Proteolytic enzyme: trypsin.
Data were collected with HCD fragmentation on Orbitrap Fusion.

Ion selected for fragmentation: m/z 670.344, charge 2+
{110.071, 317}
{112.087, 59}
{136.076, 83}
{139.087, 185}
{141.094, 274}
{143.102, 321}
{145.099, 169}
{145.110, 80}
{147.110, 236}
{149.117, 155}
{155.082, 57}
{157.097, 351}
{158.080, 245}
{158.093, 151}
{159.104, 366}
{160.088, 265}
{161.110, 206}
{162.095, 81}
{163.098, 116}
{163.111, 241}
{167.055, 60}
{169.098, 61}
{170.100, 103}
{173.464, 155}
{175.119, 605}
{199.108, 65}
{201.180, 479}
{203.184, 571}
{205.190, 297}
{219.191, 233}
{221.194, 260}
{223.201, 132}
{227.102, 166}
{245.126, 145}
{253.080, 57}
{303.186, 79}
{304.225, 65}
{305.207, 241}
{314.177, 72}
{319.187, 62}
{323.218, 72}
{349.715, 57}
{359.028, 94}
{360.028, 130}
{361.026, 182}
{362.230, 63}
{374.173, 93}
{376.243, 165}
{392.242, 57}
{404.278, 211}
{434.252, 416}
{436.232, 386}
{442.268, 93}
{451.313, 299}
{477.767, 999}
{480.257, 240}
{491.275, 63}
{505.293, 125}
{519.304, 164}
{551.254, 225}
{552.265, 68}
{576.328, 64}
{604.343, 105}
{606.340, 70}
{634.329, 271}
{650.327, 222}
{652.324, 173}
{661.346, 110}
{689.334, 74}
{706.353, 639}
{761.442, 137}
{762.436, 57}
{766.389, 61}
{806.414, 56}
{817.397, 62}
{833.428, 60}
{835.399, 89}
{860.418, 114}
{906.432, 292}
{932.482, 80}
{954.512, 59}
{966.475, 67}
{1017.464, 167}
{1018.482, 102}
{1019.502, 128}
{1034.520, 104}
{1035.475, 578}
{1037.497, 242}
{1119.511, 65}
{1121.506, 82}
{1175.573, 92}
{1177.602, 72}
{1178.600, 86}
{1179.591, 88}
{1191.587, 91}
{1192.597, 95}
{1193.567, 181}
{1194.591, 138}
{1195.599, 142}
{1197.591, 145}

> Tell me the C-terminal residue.
R, that is, arginine.

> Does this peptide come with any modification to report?
Yes. Present: an iTRAQ 8-plex tag on the N-terminus.

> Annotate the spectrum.
* 175.12 = y1
* 480.26 = y4
* 706.35 = y6
* 835.40 = y7
* 906.43 = y8
* 434.25 = b1
* 505.29 = b2
* 634.33 = b3
* 860.42 = b5
* 158.09 = y1-NH3
* 245.13 = y2-NH3
* 689.33 = y6-NH3
* 606.34 = a3
* 661.35 = parent-H2O++
* 112.09 = imm R-NH3

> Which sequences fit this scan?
{"(itraq8)-EAEPEFASR": "98%"}

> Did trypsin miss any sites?
The peptide contains none.

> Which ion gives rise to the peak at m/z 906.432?
What appears at m/z 906.432 is y8, namely the last 8 residues (AEPEFASR), charge 1+.